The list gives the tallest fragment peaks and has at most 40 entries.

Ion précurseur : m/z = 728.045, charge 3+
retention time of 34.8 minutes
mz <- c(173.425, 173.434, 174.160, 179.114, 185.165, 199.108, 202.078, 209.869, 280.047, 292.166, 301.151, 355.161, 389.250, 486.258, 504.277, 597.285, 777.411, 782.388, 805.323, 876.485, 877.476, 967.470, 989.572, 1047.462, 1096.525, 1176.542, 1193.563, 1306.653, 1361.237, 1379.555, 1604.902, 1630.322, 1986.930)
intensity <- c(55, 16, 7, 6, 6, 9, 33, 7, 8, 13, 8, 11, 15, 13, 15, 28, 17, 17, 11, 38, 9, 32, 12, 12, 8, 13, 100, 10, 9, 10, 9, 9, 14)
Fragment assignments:
m/z 389.250: y3 +NKK
m/z 504.277: y4 +D
m/z 782.388: y6 +FM
m/z 967.470: y8 +GQ
m/z 1096.525: y9 +E
m/z 1193.563: y10 +P
m/z 597.285: y10^2+
m/z 1306.653: y11 +I
m/z 292.166: b2 +YK
m/z 777.411: b7
m/z 876.485: b8 +V
m/z 989.572: b9 +I
m/z 1176.542: y10-17
Best match: YKVLN[Deamidated]ASVIPEGQFMDNKK, probability 90%
Formula: C98H156N24O30S
Matched intensity: 55%
Backbone bonds with an ion: 9 of 18
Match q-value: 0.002
Precursor neutral mass: 2181.113 Da

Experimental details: Digestion of the proteins employed trypsin. Fragment spectra were generated by HCD and measured on Orbitrap Fusion.